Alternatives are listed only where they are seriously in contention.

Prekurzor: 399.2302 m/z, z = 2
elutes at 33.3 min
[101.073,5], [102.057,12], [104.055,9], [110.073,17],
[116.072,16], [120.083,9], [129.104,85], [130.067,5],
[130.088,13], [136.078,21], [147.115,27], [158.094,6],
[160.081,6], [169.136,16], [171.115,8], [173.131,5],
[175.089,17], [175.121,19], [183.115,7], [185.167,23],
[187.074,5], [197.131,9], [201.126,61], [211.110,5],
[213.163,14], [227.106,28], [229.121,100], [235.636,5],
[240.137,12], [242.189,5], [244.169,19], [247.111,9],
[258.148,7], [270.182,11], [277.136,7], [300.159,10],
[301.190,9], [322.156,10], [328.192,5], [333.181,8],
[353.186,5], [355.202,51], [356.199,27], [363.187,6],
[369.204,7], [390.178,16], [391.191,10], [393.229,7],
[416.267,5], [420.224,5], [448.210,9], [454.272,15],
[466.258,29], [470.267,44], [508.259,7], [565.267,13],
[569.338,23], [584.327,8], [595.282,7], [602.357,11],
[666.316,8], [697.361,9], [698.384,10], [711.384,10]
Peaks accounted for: 116.072 = y1; 244.169 = y2; 470.267 = y4; 235.636 = y4²⁺; 569.338 = y5; 698.384 = y6; 229.121 = b2; 328.192 = b3; 355.202 = y3-H2O; 211.110 = b2-H2O; 333.181 = b6-NH3²⁺; 201.126 = a2; 454.272 = internal VPEK; 102.057 = imm. E
Candidate peptides:
- VEVPEKP | 0.95
PTMs: none
Chemical formula: C36H60N8O12
Theoretical neutral mass: 796.4331 Da
Error: +16.0 ppm
Share of listed intensity explained: 37%
Cleavages seen: 5 of 6
Source protein: BMP family protein (RAK27_06530, A0AAW9JUP6)
Protein's organism: Carnobacterium maltaromaticum
Observed mass: 796.446 Da
Stretches of unproven order: P4-E5

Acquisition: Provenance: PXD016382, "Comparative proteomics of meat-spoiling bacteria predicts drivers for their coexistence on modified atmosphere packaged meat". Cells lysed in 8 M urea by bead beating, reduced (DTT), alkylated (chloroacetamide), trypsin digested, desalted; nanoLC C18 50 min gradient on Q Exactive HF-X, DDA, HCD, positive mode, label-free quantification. Peptides were generated by digestion with trypsin. MS2 spectra: HCD, acquired on Q Exactive HF-X.